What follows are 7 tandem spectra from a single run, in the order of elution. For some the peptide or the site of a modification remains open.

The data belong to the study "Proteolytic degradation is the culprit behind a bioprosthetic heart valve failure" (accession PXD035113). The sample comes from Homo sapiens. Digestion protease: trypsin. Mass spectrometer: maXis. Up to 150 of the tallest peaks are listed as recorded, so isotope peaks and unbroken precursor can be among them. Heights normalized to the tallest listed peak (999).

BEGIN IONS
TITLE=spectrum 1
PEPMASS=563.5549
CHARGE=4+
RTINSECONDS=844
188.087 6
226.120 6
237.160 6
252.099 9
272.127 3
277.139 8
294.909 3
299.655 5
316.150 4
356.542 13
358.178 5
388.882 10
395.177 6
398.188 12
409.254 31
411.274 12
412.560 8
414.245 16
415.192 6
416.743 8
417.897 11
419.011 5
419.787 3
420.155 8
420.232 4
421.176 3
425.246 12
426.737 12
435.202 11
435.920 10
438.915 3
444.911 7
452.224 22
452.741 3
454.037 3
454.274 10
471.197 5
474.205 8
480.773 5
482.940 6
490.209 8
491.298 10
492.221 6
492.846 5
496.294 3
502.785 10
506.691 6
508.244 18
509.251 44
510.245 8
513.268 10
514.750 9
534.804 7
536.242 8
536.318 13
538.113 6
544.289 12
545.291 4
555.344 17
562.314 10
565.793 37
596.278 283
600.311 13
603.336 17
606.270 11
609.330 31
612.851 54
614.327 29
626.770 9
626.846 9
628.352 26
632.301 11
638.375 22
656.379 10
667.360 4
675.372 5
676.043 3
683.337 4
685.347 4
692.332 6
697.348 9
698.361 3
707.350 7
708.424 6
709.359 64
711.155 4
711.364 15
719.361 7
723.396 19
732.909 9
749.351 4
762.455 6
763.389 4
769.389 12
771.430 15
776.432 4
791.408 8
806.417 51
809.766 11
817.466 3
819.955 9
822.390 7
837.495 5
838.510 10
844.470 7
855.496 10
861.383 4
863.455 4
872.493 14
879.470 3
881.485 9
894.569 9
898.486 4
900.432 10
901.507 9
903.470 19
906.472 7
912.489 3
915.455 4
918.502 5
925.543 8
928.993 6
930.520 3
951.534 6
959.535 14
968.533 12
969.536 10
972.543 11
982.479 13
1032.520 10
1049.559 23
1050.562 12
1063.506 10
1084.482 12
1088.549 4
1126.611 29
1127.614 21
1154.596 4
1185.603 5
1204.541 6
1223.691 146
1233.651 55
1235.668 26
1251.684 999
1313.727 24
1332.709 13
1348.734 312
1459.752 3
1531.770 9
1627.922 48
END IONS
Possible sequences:
* KREEAP(+15.99)SLRPAPPPISGGGYR | 0.30
* KREEAPSLRP(+15.99)APPPISGGGYR | 0.30
* KREEAPSLRPAP(+15.99)PPISGGGYR | 0.10
Matched peaks, assuming the first: b3+ = 414.245 | internal REE = 415.192 | b11+++ = 417.897 | y4-NH3+ = 435.202 | y4+ = 452.224 | internal SLRP = 454.274 | y5-NH3+ = 492.221 | y5+ = 509.251 | y6+ = 596.278 | b5+ = 614.327 | y7-NH3+ = 692.332 | y7+ = 709.359 | b13++ = 723.396 | y8+ = 806.417 | b15-NH3++ = 819.955 | b16-NH3++ = 863.455 | y9+ = 903.470 | b18++ = 928.993 | a11+ = 1223.691 | b11+ = 1251.684 | b12+ = 1348.734

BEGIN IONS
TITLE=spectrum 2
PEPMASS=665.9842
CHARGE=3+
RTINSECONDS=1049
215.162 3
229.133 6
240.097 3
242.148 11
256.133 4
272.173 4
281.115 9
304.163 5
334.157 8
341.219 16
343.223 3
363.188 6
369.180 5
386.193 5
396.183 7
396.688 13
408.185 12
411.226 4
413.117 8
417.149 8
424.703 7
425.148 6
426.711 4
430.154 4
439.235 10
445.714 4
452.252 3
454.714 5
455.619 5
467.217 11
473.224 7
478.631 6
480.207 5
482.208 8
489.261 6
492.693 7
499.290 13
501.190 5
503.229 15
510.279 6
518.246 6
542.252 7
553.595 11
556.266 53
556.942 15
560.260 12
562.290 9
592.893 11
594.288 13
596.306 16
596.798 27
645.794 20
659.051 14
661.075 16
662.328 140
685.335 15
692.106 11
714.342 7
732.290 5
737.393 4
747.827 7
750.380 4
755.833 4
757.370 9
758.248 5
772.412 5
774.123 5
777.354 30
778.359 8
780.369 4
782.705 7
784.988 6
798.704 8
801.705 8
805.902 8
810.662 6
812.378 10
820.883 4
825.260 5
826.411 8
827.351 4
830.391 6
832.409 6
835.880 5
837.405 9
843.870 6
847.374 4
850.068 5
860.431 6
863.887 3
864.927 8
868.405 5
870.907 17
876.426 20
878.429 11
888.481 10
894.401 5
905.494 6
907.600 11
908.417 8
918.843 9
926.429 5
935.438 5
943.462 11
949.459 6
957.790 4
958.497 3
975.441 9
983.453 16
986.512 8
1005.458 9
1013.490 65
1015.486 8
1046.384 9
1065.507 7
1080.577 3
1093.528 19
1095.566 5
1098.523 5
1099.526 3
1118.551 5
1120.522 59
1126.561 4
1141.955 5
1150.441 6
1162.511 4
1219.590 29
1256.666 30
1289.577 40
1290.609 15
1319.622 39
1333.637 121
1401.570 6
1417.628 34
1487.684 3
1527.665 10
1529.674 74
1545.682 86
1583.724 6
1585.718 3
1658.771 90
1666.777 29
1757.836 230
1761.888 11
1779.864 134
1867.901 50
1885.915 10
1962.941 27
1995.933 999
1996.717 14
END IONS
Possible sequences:
* SELHC(+57.02)DKLHVDPENFR | 0.99
Matched peaks: y13+++ = 556.266 | y5+ = 662.328 | y6+ = 777.354 | y6+ isotope = 778.359 | y7+ = 876.426 | b8+ = 983.453 | y8+ = 1013.490 | b9+ = 1120.522 | y9+ = 1126.561 | b10+ = 1219.590 | y13+ = 1666.777 | y14+ = 1779.864 | prec+ = 1995.933

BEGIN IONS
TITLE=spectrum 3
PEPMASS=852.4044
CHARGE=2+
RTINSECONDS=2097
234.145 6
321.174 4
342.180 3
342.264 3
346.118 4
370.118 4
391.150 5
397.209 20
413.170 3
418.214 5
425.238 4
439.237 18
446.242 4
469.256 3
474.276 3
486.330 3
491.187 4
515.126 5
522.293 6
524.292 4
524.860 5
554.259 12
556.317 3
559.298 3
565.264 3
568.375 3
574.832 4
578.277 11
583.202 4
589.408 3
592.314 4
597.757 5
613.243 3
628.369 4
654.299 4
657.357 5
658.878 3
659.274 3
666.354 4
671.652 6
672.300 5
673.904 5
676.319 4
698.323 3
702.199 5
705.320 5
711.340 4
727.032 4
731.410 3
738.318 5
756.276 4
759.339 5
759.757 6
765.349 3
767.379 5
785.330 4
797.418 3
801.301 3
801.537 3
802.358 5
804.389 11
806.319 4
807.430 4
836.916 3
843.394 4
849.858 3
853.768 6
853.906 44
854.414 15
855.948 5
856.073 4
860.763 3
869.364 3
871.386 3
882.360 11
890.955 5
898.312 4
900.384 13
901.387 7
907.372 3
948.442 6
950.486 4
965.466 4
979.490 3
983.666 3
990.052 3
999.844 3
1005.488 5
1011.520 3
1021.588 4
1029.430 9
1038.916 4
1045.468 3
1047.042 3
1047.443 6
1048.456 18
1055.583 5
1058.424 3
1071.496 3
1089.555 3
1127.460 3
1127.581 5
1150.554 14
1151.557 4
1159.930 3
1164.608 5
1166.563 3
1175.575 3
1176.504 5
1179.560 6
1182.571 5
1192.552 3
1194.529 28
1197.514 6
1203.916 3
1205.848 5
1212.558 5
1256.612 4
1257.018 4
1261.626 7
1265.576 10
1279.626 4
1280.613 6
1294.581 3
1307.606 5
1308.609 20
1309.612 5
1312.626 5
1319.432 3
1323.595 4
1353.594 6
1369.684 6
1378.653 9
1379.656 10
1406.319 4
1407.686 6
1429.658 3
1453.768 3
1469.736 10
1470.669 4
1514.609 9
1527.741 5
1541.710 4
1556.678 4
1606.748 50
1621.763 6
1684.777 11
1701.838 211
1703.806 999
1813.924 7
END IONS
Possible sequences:
* PPMLDSDGSFFLYSK | 0.90
Matched peaks: y2+ = 234.145 | y3+ = 397.209 | b4+ = 439.237 | y7++ = 446.242 | b5+ = 554.259 | y5+ = 657.357 | b7-H2O+ = 738.318 | prec-H2O++ = 843.394 | b9-H2O+ = 882.360 | b9+ = 900.384 | b9+ isotope = 901.387 | b10-H2O+ = 1029.430 | b10+ = 1047.443 | y10+ = 1150.554 | y10+ isotope = 1151.557 | b11-H2O+ = 1176.504 | b11+ = 1194.529 | y11+ = 1265.576 | b12+ = 1307.606 | y12+ = 1378.653 | y12+ isotope = 1379.656 | b13+ = 1470.669 | y14+ = 1606.748 | prec+ = 1703.806

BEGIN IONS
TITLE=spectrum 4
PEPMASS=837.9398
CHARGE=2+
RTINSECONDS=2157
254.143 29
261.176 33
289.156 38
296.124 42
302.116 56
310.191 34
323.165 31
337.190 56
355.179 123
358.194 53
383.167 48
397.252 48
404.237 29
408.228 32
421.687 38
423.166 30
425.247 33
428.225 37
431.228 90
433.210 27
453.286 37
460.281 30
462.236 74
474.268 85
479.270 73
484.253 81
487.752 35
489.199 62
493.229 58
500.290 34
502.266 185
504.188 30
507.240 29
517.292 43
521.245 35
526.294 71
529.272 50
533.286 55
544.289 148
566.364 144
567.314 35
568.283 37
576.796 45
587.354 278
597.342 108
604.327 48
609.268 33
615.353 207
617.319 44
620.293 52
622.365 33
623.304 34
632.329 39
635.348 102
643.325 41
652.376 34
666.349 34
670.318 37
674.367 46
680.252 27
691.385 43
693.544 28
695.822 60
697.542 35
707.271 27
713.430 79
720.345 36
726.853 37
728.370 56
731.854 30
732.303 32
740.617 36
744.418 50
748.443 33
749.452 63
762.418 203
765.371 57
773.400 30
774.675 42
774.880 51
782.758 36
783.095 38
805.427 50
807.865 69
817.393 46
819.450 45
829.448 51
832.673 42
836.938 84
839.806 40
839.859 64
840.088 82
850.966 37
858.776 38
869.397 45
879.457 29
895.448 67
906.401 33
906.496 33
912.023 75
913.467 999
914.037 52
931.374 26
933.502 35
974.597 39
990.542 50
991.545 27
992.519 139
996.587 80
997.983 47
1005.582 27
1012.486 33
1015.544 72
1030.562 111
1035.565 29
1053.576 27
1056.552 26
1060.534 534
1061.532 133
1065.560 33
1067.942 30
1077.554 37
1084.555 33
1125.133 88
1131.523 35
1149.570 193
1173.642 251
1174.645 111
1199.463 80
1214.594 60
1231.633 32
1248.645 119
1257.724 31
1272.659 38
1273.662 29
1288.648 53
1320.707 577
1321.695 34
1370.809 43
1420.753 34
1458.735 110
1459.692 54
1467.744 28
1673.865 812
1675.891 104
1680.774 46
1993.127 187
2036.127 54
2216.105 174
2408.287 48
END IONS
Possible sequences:
* APSVFIFPPSDEQLK | 0.90
Matched peaks: b4-H2O+ = 337.190 | internal FIF = 408.228 | internal PSVF = 431.228 | b5-H2O+ = 484.253 | b5+ = 502.266 | y4+ = 517.292 | a6+ = 587.354 | b6-H2O+ = 597.342 | b6+ = 615.353 | y5+ = 632.329 | internal PSVFIF = 691.385 | b7-H2O+ = 744.418 | b7+ = 762.418 | y8-H2O+ = 895.448 | y8+ = 913.467 | y9+ = 1060.534 | y9+ isotope = 1061.532 | y10+ = 1173.642 | y10+ isotope = 1174.645 | y11+ = 1320.707

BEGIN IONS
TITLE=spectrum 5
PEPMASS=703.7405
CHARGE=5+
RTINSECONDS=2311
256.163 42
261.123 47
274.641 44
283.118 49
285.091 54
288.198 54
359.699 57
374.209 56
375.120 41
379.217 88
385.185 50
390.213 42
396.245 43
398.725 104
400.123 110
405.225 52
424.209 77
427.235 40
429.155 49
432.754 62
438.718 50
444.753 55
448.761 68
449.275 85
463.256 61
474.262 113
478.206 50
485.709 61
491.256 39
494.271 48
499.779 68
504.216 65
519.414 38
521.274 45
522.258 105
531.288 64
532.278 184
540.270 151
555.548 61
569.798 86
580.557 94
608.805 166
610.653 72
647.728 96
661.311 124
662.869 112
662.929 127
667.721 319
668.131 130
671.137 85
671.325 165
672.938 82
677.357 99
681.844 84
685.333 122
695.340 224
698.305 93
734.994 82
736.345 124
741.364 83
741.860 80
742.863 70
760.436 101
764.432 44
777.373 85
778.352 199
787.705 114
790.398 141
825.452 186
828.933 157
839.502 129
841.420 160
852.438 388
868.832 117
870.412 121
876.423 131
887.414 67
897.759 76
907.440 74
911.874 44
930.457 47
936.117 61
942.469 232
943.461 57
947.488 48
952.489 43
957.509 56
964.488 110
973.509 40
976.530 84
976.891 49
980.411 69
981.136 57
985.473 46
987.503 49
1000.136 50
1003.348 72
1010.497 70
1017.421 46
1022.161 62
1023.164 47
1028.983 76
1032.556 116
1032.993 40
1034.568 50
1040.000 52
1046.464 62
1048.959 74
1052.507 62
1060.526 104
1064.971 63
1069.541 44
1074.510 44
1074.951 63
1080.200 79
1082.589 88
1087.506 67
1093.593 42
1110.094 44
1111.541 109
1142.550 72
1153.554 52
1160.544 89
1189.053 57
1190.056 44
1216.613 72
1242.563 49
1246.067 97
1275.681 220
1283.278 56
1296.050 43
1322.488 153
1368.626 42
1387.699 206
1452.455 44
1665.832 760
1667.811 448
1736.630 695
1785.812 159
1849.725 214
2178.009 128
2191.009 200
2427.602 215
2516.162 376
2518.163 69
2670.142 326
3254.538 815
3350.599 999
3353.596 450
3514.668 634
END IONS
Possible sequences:
* YPIEHGIITNWDDMEK(+57.02)IWHHTFYNELR | 0.10
* YPIEHGIITNWDDM(+57.02)EKIWHHTFYNELR | 0.05
* YPIEHGIITNWDDME(+57.02)KIWHHTFYNELR | 0.05
* YPIEHGIITNWD(+57.02)DMEKIWHHTFYNELR | 0.05
Matched peaks, assuming the first: b2+ = 261.123 | b3+ = 374.209 | y4+ = 531.288 | y8++ = 540.270 | b10++ = 569.798 | y9++ = 608.805 | y6+ = 841.420 | y7+ = 942.469 | y16-NH3++ = 1087.506 | y17++ = 1189.053 | y18++ = 1246.067 | y26-NH3++ = 1667.811 | y16+ = 2191.009 | y25+ = 3254.538 | prec+ = 3514.668

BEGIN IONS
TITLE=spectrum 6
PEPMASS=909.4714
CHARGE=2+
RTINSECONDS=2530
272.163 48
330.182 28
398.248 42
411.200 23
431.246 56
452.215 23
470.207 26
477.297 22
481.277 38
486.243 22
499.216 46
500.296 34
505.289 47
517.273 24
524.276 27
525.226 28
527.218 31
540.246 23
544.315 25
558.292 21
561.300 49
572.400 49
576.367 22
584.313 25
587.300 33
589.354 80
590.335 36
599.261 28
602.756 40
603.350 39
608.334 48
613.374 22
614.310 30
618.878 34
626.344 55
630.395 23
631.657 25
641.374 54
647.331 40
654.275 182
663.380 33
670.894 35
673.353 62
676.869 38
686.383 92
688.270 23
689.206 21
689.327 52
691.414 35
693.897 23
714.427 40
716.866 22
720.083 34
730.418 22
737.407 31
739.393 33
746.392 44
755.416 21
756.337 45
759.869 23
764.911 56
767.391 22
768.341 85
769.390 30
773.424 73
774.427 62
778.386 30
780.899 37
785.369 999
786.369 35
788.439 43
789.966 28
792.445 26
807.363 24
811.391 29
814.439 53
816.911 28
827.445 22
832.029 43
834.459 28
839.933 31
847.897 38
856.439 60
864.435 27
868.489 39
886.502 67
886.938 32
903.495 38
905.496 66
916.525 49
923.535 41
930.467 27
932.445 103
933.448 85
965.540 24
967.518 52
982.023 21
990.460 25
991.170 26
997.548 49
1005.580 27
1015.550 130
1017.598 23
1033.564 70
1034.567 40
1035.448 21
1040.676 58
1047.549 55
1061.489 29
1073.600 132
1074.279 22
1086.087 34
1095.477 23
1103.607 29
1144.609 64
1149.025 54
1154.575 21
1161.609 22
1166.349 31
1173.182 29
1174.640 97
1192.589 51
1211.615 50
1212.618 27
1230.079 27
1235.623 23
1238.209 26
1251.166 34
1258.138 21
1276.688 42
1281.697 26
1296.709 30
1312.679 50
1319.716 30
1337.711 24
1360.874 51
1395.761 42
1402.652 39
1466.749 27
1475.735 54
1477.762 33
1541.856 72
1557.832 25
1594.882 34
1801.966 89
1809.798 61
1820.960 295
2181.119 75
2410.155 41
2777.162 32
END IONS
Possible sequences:
* TVAAPSVFIFPPSDEQL | 0.90
Matched peaks: b3+ = 272.163 | internal PSVFI = 544.315 | b7-H2O+ = 608.334 | b7+ = 626.344 | internal PPSDEQ = 654.275 | b8-H2O+ = 755.416 | y7-NH3+ = 768.341 | b8+ = 773.424 | b8+ isotope = 774.427 | y7+ = 785.369 | y7+ isotope = 786.369 | b9-H2O+ = 868.489 | b9+ = 886.502 | y8+ = 932.445 | y8+ isotope = 933.448 | a10+ = 1005.580 | b10-H2O+ = 1015.550 | b10+ = 1033.564 | b10+ isotope = 1034.567 | y10+ = 1192.589 | b13-H2O+ = 1296.709 | y13+ = 1475.735

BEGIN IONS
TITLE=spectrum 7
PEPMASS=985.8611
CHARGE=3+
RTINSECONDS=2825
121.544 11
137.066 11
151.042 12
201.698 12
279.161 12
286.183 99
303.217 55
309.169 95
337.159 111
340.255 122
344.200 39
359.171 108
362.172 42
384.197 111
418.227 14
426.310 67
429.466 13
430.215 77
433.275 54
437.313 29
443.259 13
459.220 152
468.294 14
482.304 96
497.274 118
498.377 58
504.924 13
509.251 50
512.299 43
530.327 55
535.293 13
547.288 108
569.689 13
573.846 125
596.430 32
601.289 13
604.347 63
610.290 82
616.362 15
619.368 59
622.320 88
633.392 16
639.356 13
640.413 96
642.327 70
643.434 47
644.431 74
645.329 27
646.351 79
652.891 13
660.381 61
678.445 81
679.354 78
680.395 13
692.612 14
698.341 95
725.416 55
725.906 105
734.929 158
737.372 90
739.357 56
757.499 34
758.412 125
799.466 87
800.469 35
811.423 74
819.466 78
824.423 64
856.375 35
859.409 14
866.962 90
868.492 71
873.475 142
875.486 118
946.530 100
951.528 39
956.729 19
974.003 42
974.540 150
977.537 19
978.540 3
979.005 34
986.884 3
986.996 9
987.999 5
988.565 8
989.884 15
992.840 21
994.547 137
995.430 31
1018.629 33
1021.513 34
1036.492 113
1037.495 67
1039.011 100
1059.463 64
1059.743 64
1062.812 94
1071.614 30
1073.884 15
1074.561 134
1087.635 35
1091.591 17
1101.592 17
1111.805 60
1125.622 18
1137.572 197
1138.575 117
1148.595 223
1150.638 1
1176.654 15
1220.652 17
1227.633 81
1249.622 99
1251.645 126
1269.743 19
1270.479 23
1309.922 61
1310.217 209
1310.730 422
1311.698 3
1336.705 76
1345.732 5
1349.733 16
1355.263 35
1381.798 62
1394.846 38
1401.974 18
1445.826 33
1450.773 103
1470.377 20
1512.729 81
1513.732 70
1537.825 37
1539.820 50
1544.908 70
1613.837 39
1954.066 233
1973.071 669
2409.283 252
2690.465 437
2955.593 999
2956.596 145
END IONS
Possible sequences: none found